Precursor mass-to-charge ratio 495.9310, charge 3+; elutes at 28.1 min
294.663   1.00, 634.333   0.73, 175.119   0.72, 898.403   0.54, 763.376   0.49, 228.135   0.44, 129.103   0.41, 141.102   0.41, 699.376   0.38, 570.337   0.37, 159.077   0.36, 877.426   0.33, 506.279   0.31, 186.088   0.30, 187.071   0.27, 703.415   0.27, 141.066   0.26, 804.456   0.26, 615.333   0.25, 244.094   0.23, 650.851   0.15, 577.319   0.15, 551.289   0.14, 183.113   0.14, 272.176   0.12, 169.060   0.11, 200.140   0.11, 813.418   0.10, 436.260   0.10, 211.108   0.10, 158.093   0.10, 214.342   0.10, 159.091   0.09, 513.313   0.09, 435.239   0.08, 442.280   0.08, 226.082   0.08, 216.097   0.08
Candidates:
1. ANAKDDVAQELRR (confidence 90%)
PTMs: none | Formula: C60H104N22O22 | Share of listed intensity explained: 18% | Backbone bonds with an ion: 5 of 12 | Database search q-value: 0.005 | Observed mass: 1484.771 Da
Peak annotations:
294.663   1.00 = ?, 634.333   0.73 = ?, 175.119   0.72 = y1, 898.403   0.54 = ?, 763.376   0.49 = ?, 228.135   0.44 = ?, 129.103   0.41 = ?, 141.102   0.41 = ?, 699.376   0.38 = ?, 570.337   0.37 = ?, 159.077   0.36 = ?, 877.426   0.33 = ?, 506.279   0.31 = ?, 186.088   0.30 = b2, 187.071   0.27 = ?, 703.415   0.27 = ?, 141.066   0.26 = ?, 804.456   0.26 = ?, 615.333   0.25 = y10(2+), 244.094   0.23 = ?, 650.851   0.15 = y11(2+), 577.319   0.15 = ?, 551.289   0.14 = y9(2+), 183.113   0.14 = ?, 272.176   0.12 = ?, 169.060   0.11 = b2-NH3, 200.140   0.11 = ?, 813.418   0.10 = ?, 436.260   0.10 = y7(2+), 211.108   0.10 = ?, 158.093   0.10 = a2, 214.342   0.10 = ?, 159.091   0.09 = ?, 513.313   0.09 = ?, 435.239   0.08 = ?, 442.280   0.08 = ?, 226.082   0.08 = ?, 216.097   0.08 = ?
Probably mixed in: INEGAAM[Oxidation]IR/2 at m/z 495.75, with b2 228.135, y3 435.239, y4 506.279, y6 634.333, y7 763.376, y8 877.426

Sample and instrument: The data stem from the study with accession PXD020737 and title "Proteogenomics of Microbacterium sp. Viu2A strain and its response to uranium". Origin (species): Microbacterium sp. Experimental condition: strain: Viu2A. The protease used was trypsin. The instrument used was Q Exactive HF.